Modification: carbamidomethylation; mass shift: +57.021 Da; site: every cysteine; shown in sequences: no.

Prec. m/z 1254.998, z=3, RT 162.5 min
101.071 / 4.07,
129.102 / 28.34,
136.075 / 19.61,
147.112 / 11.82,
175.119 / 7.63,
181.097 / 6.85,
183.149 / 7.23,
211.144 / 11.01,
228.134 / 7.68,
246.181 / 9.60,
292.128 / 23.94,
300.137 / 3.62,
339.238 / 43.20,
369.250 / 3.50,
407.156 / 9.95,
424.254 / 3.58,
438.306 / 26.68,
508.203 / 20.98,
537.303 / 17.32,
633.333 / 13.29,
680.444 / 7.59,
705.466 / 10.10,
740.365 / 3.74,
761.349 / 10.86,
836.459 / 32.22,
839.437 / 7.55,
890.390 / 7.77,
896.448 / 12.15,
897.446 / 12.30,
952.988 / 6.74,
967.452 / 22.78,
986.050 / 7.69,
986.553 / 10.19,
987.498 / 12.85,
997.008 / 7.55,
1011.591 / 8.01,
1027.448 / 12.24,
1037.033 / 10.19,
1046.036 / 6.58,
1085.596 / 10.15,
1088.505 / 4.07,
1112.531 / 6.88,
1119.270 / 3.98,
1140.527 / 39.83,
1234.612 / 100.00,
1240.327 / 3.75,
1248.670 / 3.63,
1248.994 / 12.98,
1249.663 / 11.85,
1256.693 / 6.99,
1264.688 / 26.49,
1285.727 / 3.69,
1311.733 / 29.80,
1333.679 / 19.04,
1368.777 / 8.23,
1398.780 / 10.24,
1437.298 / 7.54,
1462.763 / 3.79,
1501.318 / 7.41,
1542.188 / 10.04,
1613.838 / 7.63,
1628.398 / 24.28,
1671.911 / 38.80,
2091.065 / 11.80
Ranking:
#1 YQDTPGVEHIPVVQIDLSVPLKVPGLPMSDQYVK via the M+1 peak | 0.90
Elemental formula: C172H273N41O51S; Monoisotopic mass: 3760.9750 Da; Backbone bonds with an ion: 16 of 33; Order not shown by the fragments: Y1-Q2, P5-V7, P11-D16, S18-V19, P20-K22, P24-L26, P27-D30, Q31-Y32
Peaks accounted for:
101.071 / 4.07 Imm-Q,
129.102 / 28.34 y1-H2O,
136.075 / 19.61 Imm-Y,
147.112 / 11.82 y1,
175.119 / 7.63 none,
181.097 / 6.85 none,
183.149 / 7.23 int. IP-CO,
211.144 / 11.01 int. IP,
228.134 / 7.68 int. VQ,
246.181 / 9.60 y2,
292.128 / 23.94 b2,
300.137 / 3.62 none,
339.238 / 43.20 int. PLK,
369.250 / 3.50 none,
407.156 / 9.95 b3,
424.254 / 3.58 int. PVVQ,
438.306 / 26.68 int. VPLK,
508.203 / 20.98 b4,
537.303 / 17.32 y4,
633.333 / 13.29 int. PGVEHI,
680.444 / 7.59 none,
705.466 / 10.10 none,
740.365 / 3.74 none,
761.349 / 10.86 b7,
836.459 / 32.22 y15++,
839.437 / 7.55 none,
890.390 / 7.77 b8,
896.448 / 12.15 b16++,
897.446 / 12.30 none,
952.988 / 6.74 b17++,
967.452 / 22.78 y8,
986.050 / 7.69 y18++,
986.553 / 10.19 y18++ M+1,
987.498 / 12.85 b18-H2O++,
997.008 / 7.55 none,
1011.591 / 8.01 none,
1027.448 / 12.24 b9,
1037.033 / 10.19 b19-H2O++,
1046.036 / 6.58 b19++,
1085.596 / 10.15 none,
1088.505 / 4.07 none,
1112.531 / 6.88 a10,
1119.270 / 3.98 none,
1140.527 / 39.83 b10,
1234.612 / 100.00 y11,
1240.327 / 3.75 none,
1248.670 / 3.63 parent-H2O+++,
1248.994 / 12.98 parent-NH3+++,
1249.663 / 11.85 none,
1256.693 / 6.99 none,
1264.688 / 26.49 b23++,
1285.727 / 3.69 none,
1311.733 / 29.80 y24++,
1333.679 / 19.04 y12,
1368.777 / 8.23 none,
1398.780 / 10.24 none,
1437.298 / 7.54 none,
1462.763 / 3.79 none,
1501.318 / 7.41 y27++,
1542.188 / 10.04 none,
1613.838 / 7.63 none,
1628.398 / 24.28 none,
1671.911 / 38.80 y15,
2091.065 / 11.80 b19

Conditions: Material from Homo sapiens was analysed. Recorded for this sample: method: strong cation exchange fractionation; extract: strong cation exchange peptide fraction; fraction: SCX fraction X. Enzyme: trypsin. Note that fragmentation was by HCD.